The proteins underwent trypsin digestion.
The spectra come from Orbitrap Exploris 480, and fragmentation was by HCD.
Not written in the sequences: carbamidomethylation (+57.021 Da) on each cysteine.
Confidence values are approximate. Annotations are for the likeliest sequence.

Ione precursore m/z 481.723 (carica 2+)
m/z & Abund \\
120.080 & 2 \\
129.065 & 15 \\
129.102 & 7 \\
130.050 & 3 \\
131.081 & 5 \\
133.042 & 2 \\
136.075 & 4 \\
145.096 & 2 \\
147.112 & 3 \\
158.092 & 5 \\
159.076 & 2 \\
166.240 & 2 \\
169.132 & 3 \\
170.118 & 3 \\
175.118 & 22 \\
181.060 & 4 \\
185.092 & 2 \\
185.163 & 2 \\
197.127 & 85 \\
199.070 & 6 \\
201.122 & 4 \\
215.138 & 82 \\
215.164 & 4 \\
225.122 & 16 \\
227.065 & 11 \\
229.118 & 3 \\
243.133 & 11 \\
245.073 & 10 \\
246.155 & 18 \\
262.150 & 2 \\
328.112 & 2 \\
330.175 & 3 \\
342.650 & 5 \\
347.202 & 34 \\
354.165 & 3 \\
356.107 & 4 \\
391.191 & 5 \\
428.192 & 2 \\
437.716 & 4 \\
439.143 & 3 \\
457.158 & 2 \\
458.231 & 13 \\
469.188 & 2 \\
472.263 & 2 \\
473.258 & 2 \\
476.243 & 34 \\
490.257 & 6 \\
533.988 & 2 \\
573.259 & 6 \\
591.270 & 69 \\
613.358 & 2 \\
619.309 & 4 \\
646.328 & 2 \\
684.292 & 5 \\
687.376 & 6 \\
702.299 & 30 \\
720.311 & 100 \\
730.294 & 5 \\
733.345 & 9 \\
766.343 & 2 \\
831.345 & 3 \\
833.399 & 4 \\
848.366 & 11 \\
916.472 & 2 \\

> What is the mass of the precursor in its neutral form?
961.431 Da, where the mass equals 2 times (m/z − 1.00728).

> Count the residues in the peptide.
Number of residues: 8.

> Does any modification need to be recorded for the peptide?
No modification to report.

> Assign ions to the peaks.
y1 175.118, y2 246.155, y3 347.202, y4 476.243, y5 591.270, y6 720.311, y7 833.399, b2 243.133, y1-NH3 158.092, y3-NH3 330.175, y4-H2O 458.231, y5-H2O 573.259, y6-H2O 702.299, b2-H2O 225.122, b3-H2O 354.165, b4-H2O 469.188, a2 215.138, int(ED-H2O) 227.065, int(ED) 245.073

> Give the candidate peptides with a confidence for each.
EIEDETAR
Chance of being right: 99%
Runners-up: nothing close